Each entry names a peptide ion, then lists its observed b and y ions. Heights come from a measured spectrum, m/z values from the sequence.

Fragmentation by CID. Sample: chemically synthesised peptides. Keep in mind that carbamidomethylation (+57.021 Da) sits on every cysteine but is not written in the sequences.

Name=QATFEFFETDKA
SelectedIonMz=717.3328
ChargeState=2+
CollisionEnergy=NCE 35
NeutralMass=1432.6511
(218.150,2) y2+
(301.151,5) b3+
(333.177,2) y3+
(355.671,2) y6++
(434.225,11) y4+
(448.219,3) b4+
(493.727,3) y8++
(563.267,15) y5+
(567.261,4) y9++
(577.262,9) b5+
(617.785,11) y10++
(653.304,7) y11++
(672.809,100) b11++
(710.336,15) y6+
(724.330,6) b6+
(857.404,24) y7+
(871.398,11) b7+
(986.447,19) y8+
(1000.441,11) b8+
(1101.489,5) b9+
(1133.515,23) y9+
(1216.516,12) b10+
(1234.563,42) y10+

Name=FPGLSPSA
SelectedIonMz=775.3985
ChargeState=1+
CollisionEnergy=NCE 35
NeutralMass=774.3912
(245.128,3) b2+
(274.140,15) y3+
(302.150,5) b3+
(361.172,26) y4+
(415.234,16) b4+
(474.256,25) y5+
(502.266,100) b5+
(531.277,3) y6+
(599.319,5) b6+
(628.330,23) y7+
(686.351,13) b7+

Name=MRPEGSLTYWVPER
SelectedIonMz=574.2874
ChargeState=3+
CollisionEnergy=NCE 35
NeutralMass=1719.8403
(175.119,4) y1+
(201.111,4) y3++
(250.645,2) y4++
(286.136,3) b5++
(288.149,3) b2+
(304.162,2) y2+
(329.652,2) b6++
(343.685,12) y5++
(385.202,1) b3+
(386.195,4) b7++
(401.214,87) y3+
(425.216,21) y6++
(436.718,29) b8++
(475.740,9) y7++
(500.283,59) y4+
(514.244,5) b4+
(518.250,74) b9++
(532.282,13) y8++
(604.309,3) y10++
(611.290,65) b10++
(658.298,4) b6+
(660.824,100) b11++
(686.362,76) y5+
(709.350,5) b12++
(717.357,4) y12++
(771.382,7) b7+
(773.872,3) b13++
(795.407,7) y13++
(849.425,14) y6+
(872.429,14) b8+
(950.473,4) y7+
(1035.493,9) b9+
(1221.572,1) b10+

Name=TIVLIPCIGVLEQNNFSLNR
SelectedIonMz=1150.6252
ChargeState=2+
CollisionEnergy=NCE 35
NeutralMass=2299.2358
(402.246,1) y3+
(427.292,13) b4+
(489.278,7) y4+
(540.376,12) b5+
(636.346,3) y5+
(750.389,4) y6+
(797.459,3) b7+
(864.432,7) y7+
(880.941,84) y15++
(910.543,6) b8+
(937.483,17) y16++
(967.565,1) b9+
(992.491,8) y8+
(994.025,8) y17++
(1043.559,7) y18++
(1066.633,8) b10+
(1121.533,14) y9+
(1179.717,3) b11+
(1234.617,17) y10+
(1308.760,3) b12+
(1333.686,4) y11+
(1390.707,23) y12+
(1436.818,3) b13+
(1503.791,2) y13+
(1550.861,1) b14+
(1664.904,3) b15+
(1760.875,100) y15+
(1811.972,3) b16+
(1873.959,3) y16+

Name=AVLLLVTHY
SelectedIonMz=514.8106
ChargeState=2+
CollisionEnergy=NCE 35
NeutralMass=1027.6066
(171.113,10) b2+
(182.081,43) y1+
(284.197,19) b3+
(319.140,22) y2+
(373.216,1) y6++
(397.281,43) b4+
(420.188,21) y3+
(424.274,39) b8++
(429.758,25) y7++
(479.292,2) y8++
(519.256,2) y4+
(609.433,16) b6+
(632.340,37) y5+
(710.481,11) b7+
(745.424,18) y6+
(847.540,100) b8+
(858.508,33) y7+

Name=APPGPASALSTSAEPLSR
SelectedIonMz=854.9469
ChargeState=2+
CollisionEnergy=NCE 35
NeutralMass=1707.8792
(262.151,1) y2+
(266.150,1) b3+
(323.171,5) b4+
(420.224,3) b5+
(472.288,31) y4+
(491.261,4) b6+
(578.293,4) b7+
(601.330,6) y5+
(649.330,8) b8+
(672.367,8) y6+
(693.865,3) y14++
(722.376,1) y15++
(759.400,11) y7+
(762.414,20) b9+
(770.902,85) y16++
(819.428,100) y17++
(860.447,4) y8+
(947.479,22) y9+
(950.494,3) b11+
(1037.526,6) b12+
(1060.563,18) y10+
(1108.563,4) b13+
(1131.600,11) y11+
(1218.632,10) y12+
(1237.606,19) b14+
(1289.670,1) y13+
(1334.659,2) b15+
(1386.722,12) y14+
(1443.744,9) y15+
(1447.743,2) b16+
(1534.775,2) b17+
(1540.797,56) y16+

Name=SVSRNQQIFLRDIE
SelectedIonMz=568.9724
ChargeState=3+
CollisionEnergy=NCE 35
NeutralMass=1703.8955
(187.108,4) b2+
(261.145,1) y2+
(336.675,1) b6++
(396.716,6) y6++
(400.704,15) b7++
(453.258,4) y7++
(457.246,33) b8++
(517.287,6) y8++
(530.780,15) b9++
(532.273,10) y4+
(544.284,6) b5+
(581.317,1) y9++
(587.322,5) b10++
(645.357,16) y5+
(665.373,6) b11++
(672.342,4) b6+
(716.389,3) y11++
(722.886,18) b12++
(759.905,78) y12++
(779.428,100) b13++
(792.425,44) y6+
(800.401,7) b7+
(905.509,10) y7+
(913.485,4) b8+

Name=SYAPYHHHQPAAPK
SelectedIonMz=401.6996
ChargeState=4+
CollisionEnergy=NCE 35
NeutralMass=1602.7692
(242.150,1) y5++
(251.103,6) b2+
(374.709,4) y7++
(428.690,11) b7++
(443.238,1) y8++
(451.899,100) y12+++
(483.293,3) y5+
(506.253,8) y13+++
(641.826,2) y11++

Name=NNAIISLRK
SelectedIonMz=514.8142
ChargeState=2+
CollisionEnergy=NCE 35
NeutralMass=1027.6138
(229.093,33) b2+
(300.130,76) b3+
(303.214,5) y2+
(365.253,1) y6++
(400.771,12) y7++
(413.214,27) b4+
(416.298,6) y3+
(441.761,4) b8++
(457.793,16) y8++
(503.330,41) y4+
(526.298,3) b5+
(613.330,1) b6+
(616.414,100) y5+
(729.498,62) y6+
(800.535,32) y7+
(882.516,11) b8+

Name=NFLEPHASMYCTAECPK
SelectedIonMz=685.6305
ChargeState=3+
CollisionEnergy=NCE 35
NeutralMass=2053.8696
(244.166,1) y2+
(262.119,6) b2+
(375.203,6) b3+
(404.196,3) y3+
(433.181,2) y7++
(504.245,4) b4+
(514.712,3) y8++
(533.239,4) y4+
(580.233,1) y9++
(595.769,6) b10++
(604.276,6) y5+
(659.267,2) y11++
(675.784,3) b11++
(705.324,8) y6+
(726.308,2) b12++
(727.797,2) y12++
(761.826,3) b13++
(776.323,20) y13++
(826.348,3) b14++
(840.844,19) y14++
(865.354,6) y7+
(897.386,100) y15++
(906.363,1) b15++
(970.921,2) y16++
(1027.467,1) b9+
(1028.418,2) y8+

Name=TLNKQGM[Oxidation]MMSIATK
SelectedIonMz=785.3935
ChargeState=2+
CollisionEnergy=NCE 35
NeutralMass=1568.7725
(248.160,7) y2+
(319.198,21) y3+
(329.182,14) b3+
(432.282,14) y4+
(457.277,21) b4+
(519.314,14) y5+
(526.240,7) b9++
(557.259,14) y10++
(569.756,7) b10++
(585.336,36) b5+
(621.306,36) y11++
(650.354,29) y6+
(661.817,14) b12++
(678.328,100) y12++
(712.341,14) b13++
(734.870,14) y13++
(920.433,14) b8+
(928.430,14) y8+
(985.452,64) y9+
(1051.473,14) b9+
(1113.510,57) y10+
(1241.605,14) y11+
(1251.589,14) b11+
(1322.627,14) b12+
(1423.674,14) b13+